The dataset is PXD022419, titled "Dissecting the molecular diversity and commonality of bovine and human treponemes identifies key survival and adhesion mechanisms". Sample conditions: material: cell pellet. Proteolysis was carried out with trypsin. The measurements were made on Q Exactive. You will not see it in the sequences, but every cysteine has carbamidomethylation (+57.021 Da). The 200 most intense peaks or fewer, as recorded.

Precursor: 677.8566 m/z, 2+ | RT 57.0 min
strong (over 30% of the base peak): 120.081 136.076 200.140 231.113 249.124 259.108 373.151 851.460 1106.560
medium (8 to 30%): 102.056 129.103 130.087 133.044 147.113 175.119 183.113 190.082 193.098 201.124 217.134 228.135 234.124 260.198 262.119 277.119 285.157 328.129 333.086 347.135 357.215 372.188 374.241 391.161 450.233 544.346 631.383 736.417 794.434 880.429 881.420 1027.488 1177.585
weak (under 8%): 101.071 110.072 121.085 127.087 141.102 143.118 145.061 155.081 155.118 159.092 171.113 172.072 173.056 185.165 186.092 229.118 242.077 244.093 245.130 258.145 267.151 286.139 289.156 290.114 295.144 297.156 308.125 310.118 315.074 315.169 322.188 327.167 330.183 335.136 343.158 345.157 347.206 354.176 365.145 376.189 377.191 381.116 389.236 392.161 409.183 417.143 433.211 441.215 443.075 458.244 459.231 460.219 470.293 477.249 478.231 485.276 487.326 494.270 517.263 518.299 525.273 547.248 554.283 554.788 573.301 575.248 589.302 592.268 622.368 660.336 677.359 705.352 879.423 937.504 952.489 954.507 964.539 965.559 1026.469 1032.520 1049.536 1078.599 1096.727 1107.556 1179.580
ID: EFNIGYSGINIK
Confidence: 99%
Theoretical neutral mass: 1353.6929 Da
Error: +4.3 ppm
Matched intensity: 57%
Cleavages seen: 10 of 11
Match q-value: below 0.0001
From protein: Outer membrane protein beta-barrel domain-containing protein (TPHV1_10245, A0A0B7GSU3)
Residues: 27-38
Neutral mass: 1353.699 Da
Order not shown by the fragments: E1-F2
Assigned peaks: imm F = 120.081 | y8 = 851.460 | a2 = 249.124 | b2-H2O = 259.108 | b3-H2O = 373.151 | imm Y = 136.076 | int(NI-CO) = 200.140 | y1-H2O = 129.103 | y3 = 374.241 | b2 = 277.119 | y1 = 147.113 | int(NI) = 228.135 | int(FN) = 262.119 | y6 = 631.383 | y1-NH3 = 130.087 | b3 = 391.161 | y3-NH3 = 357.215 | int(NIG) = 285.157 | int(FN-CO) = 234.124 | y7 = 794.434 | y2 = 260.198 | y5 = 544.346 | int(SGIN) = 372.188 | a1 = 102.056 | int(IG) = 171.113 | int(SG) = 145.061 | int(SGI) = 258.145 | y4 = 487.326 | y10 = 1078.599 | int(GYS-H2O) = 290.114 | int(GYS) = 308.125 | y9 = 964.539 | int(IG-CO) = 143.118 | imm F isotope = 121.085 | int(GYSG) = 365.145 | y4-NH3 = 470.293 | b3 isotope = 392.161
Further peaks fit a co-eluting peptide: DGCLNFFAGPTDNKFTAR (3+), giving b2 = 173.056 | y1 = 175.119 | b3 = 333.086 | y3 = 347.206 | y4 = 494.270 | y5 = 622.368 | y8 = 952.489 | y9 = 1049.536 | y10 = 1106.560